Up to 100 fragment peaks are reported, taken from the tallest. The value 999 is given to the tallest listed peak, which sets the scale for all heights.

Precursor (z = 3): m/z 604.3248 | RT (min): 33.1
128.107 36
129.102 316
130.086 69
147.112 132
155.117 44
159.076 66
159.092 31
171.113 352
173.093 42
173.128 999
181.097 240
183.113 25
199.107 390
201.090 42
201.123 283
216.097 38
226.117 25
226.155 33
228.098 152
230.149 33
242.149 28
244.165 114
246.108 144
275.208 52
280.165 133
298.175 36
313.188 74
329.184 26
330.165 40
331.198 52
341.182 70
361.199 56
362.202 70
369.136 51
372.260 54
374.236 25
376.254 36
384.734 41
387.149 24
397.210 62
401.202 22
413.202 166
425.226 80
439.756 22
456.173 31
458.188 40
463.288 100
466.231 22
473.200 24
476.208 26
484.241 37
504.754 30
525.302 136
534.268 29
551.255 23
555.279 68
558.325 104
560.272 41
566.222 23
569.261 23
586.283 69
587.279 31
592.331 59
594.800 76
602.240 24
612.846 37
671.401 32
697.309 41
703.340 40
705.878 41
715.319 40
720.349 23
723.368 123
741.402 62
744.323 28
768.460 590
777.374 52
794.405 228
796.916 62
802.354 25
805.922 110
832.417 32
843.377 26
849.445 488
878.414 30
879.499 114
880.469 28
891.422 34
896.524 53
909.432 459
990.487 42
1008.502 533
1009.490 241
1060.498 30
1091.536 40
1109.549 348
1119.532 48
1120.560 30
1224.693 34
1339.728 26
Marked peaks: y1 = 147.112 | y2 = 244.165 | y3 = 372.260 | y5 = 558.325 | y6 = 671.401 | y7 = 768.460 | y7^2 = 384.734 | y8 = 896.524 | y11 = 1224.693 | y11^2 = 612.846 | y12 = 1339.728 | y13^2 = 705.878 | y14^2 = 741.402 | y15^2 = 805.922 | b2 = 201.123 | b3 = 330.165 | b4 = 401.202 | b8 = 802.354 | y1-H2O = 129.102 | y1-NH3 = 130.086 | y2-H2O = 226.155 | y4-H2O^2 = 242.149 | y8-NH3 = 879.499 | y8-H2O^2 = 439.756 | y15-H2O^2 = 796.916 | b2-H2O = 183.113 | b6-H2O = 569.261 | a2 = 173.128 | SQL internal = 329.184 | EAAD internal = 387.149 | PLGE internal = 397.210 | PLGEK internal = 525.302
Peptide matches:
- TVEAADSQLQPLGEKPK (0.99)
Formula: C78H131N21O28; Explained intensity: 37%; Cleavages seen: 13 of 16; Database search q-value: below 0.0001; Measured neutral mass: 1809.953 Da

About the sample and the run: The sample was sourced from Maribacter sp. MAR_2009_72. Sample details: strain: MAR_2009_72 (DSM 29384); material: cells; medium: HaHa_100V with 0.3 g/L casamino acids; treatment: galactose; dose: 2 g/L; time: harvest at OD600 0.25. For digestion, trypsin was used. Which instrument and fragmentation? Q Exactive HF and HCD.